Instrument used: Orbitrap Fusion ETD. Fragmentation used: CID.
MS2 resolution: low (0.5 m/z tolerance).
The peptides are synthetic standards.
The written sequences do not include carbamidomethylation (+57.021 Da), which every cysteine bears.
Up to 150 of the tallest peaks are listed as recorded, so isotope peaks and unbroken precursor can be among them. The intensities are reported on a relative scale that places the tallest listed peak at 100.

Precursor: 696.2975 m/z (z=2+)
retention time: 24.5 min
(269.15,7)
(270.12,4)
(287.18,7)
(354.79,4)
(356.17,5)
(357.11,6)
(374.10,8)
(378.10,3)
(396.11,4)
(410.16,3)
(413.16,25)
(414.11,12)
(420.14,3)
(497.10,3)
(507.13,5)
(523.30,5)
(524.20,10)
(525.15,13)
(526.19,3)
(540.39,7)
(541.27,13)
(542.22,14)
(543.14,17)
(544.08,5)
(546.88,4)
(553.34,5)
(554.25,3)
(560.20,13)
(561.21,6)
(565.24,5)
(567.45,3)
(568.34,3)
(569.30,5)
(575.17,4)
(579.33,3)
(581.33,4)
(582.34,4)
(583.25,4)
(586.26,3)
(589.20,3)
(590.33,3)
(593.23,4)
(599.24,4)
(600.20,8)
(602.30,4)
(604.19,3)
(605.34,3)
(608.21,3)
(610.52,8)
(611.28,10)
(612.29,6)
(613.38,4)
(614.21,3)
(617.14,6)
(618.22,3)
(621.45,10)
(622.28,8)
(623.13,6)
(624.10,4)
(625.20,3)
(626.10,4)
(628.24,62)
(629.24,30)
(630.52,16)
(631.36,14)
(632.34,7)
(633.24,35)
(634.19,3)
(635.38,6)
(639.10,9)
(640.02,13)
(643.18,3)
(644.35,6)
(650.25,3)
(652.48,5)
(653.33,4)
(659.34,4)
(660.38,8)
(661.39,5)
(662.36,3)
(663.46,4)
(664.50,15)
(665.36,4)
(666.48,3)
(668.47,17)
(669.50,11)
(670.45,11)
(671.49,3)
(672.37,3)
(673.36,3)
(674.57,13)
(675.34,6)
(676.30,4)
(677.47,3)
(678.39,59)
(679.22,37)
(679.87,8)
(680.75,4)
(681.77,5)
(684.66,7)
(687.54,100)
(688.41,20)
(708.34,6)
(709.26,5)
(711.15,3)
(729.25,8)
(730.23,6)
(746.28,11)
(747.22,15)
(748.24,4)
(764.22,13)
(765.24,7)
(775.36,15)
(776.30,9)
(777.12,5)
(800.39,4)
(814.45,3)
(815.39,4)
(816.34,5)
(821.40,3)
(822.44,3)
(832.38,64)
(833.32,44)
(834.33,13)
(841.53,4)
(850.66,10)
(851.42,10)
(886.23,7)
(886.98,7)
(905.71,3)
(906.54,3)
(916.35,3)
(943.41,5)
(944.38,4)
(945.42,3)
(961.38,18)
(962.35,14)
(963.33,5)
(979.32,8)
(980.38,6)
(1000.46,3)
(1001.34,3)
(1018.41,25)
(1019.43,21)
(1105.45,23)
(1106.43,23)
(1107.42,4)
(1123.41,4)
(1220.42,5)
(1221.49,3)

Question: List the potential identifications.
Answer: {"NGDSGEGFSQGSHL": "secure"}

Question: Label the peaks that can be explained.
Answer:
y2 +HL	269.15
y4 +GS	413.16
y5 +Q	541.27
y6 +S	628.24
y7 +F	775.36
y8 +G	832.38
y9 +E	961.38
y10 +G	1018.41
y11 +S	1105.45
b4	374.10
b6 +GE	560.20
b7 +G	617.14
b8 +F	764.22
b9 +S	851.42
b10 +Q	979.32
b12 +GS	1123.41
y5-NH3	524.20
y6-NH3	611.28
y9-H2O	943.41
b4-NH3	357.11
b6-H2O	542.22
b6-NH3	543.14
b7-H2O	599.24
b8-H2O	746.28
b8-NH3	747.22
p-H2O²⁺	687.54
b6-NH3 13C	544.08
b6 13C	561.21
b7 13C	618.22
y6 13C	629.24
b8-NH3 13C	748.24
b8 13C	765.24
y7 13C	776.30
y8 13C	833.32
y9 13C	962.35
b10 13C	980.38

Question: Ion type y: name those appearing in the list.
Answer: y2, y4, y5, y6, y7, y8, y9, y10 and y11.